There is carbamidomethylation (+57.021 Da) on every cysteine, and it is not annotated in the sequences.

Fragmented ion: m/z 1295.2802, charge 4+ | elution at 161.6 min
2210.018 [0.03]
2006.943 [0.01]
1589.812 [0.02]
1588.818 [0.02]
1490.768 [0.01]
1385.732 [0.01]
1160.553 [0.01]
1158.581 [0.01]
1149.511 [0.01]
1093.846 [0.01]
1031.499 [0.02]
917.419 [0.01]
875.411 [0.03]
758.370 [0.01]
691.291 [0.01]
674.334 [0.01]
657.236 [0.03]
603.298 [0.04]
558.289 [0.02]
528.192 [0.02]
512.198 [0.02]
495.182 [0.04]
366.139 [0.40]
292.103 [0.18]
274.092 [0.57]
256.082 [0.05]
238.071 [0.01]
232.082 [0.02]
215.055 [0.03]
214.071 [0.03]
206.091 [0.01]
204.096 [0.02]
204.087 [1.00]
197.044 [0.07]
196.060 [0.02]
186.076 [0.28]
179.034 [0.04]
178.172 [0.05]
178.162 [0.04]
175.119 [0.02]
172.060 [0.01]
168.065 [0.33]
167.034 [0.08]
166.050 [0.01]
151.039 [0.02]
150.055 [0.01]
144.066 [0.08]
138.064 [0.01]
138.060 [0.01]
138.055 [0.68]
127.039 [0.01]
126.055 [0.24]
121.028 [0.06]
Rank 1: AVISMLNETMNEAPEETK with an N-glycan of about 3171 Da, composition not settled 90%
Measured neutral mass: 5177.092 Da
Annotation:
138.055: HexNAc fragment oxonium
144.066: HexNAc fragment oxonium
168.065: HexNAc-2H2O oxonium
186.076: HexNAc-H2O oxonium
204.087: HexNAc oxonium
274.092: NeuAc-H2O oxonium
292.103: NeuAc oxonium
366.139: HexHexNAc oxonium
528.192: Hex2HexNAc oxonium
603.298: y5
657.236: HexHexNAcNeuAc oxonium
674.334: y6
917.419: y8
1149.511: y10
2006.943: Y0
2210.018: Y1

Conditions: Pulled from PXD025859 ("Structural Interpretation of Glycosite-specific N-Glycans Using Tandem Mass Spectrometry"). The sample: organism: Mus musculus; material: brain; treatment: untreated; extract: C18 desalting, MAX then HILIC glycopeptide enrichment. Proteins were subjected to digestion with trypsin. The spectra come from Orbitrap Fusion Lumos, and fragmentation was by HCD.